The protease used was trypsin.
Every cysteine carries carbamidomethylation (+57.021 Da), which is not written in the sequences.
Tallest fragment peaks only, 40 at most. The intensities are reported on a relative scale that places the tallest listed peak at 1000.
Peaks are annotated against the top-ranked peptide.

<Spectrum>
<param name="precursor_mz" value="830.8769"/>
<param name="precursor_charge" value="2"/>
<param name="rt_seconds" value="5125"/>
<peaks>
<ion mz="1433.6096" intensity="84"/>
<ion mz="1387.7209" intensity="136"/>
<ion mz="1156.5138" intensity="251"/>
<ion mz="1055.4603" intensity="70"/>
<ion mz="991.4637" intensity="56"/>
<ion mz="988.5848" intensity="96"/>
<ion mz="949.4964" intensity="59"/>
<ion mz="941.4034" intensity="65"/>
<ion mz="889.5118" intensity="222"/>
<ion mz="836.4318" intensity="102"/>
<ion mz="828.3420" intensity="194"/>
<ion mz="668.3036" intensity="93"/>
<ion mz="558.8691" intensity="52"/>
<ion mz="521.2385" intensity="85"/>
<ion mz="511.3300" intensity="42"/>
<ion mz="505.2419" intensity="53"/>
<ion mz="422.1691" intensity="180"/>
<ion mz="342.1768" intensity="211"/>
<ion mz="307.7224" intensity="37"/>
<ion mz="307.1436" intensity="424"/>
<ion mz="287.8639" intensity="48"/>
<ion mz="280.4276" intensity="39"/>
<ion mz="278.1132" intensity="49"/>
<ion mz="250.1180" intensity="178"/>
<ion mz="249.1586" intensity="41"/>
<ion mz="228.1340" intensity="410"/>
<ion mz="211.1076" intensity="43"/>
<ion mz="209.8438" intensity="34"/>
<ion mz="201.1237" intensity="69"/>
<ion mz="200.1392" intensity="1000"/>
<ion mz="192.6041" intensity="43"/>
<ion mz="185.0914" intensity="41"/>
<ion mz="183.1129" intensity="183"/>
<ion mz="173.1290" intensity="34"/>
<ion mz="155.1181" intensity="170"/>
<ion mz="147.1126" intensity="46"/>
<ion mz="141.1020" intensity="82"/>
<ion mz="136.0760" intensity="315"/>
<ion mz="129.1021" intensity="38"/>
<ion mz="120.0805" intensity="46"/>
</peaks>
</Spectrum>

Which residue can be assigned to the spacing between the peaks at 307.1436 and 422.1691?
Subtraction gives 115.0255, which matches the residue mass of aspartate (D) (115.0269).

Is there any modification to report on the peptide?
Nope.

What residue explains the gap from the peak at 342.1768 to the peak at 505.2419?
The gap equals 163.0651 and corresponds to tyrosine (Y), which has a residue mass of 163.0633.

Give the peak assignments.
147.1126 -> y1 +K | 307.1436 -> y2 +C | 422.1691 -> y3 +D | 521.2385 -> y4 +V | 668.3036 -> y5 +F | 828.3420 -> y6 +C | 1055.4603 -> y8 +NI | 1156.5138 -> y9 +T | 1433.6096 -> y11 +NY | 228.1340 -> b2 +NI | 342.1768 -> b3 +N | 505.2419 -> b4 +Y | 129.1021 -> y1-H2O | 211.1076 -> b2-NH3 | 200.1392 -> a2 | 250.1180 -> internal NY-CO | 278.1132 -> internal NY | 120.0805 -> F immonium | 136.0760 -> Y immonium

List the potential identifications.
NINYTNICFVDCK
Match confidence: 99%

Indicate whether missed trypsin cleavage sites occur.
No missed cleavages.

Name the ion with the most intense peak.
The ion a2 accounts for m/z 200.1392: the first 2 residues (NI), charge 1+, minus CO.

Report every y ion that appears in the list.
y1, y2, y3, y4, y5, y6, y8, y9 and y11.

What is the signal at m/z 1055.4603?
m/z 1055.4603 is due to y8, that is, the last 8 residues (NICFVDCK), charge 1+.